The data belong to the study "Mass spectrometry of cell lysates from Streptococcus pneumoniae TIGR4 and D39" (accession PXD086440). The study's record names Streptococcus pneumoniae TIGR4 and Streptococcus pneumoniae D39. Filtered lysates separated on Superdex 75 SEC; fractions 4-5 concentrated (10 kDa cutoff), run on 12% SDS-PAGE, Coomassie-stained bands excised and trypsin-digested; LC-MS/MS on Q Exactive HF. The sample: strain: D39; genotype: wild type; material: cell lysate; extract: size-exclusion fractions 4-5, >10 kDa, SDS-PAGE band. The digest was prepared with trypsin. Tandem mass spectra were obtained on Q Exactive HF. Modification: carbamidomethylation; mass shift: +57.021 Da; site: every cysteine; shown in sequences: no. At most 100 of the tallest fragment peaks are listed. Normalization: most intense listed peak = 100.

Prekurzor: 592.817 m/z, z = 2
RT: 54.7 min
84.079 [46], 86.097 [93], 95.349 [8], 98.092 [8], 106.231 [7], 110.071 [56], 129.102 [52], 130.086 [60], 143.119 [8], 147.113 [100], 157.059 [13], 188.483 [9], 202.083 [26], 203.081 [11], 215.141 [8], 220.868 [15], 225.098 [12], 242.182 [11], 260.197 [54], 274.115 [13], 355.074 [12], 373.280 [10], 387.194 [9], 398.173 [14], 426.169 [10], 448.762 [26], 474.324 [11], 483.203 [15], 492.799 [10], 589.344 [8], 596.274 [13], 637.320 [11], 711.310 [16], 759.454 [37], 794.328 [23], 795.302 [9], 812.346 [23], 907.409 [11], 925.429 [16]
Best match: SNSHGIDTLLK
Confidence: very high
Could also be: none
Modifications: none
Bond coverage: 9 of 10
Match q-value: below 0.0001
Protein: Phosphopentomutase (deoB, Q04L81)
Protein positions: 268-278
Species: Streptococcus pneumoniae
Order not fixed by the main ion series: S1-N2
Marked peaks: 84.079 (imm K-17) | 86.097 (imm L/I) | 110.071 (imm H) | 129.102 (y_1-18) | 130.086 (y_1-17) | 147.113 (y_1) | 202.083 (b_2) | 225.098 (internal-SH) | 260.197 (y_2) | 373.280 (y_3) | 398.173 (b_8-17^2) | 426.169 (b_4) | 448.762 (y_8^2) | 474.324 (y_4) | 483.203 (b_5) | 589.344 (y_5) | 596.274 (b_6) | 711.310 (b_7) | 759.454 (y_7) | 794.328 (b_8-18) | 812.346 (b_8) | 907.409 (b_9-18) | 925.429 (b_9)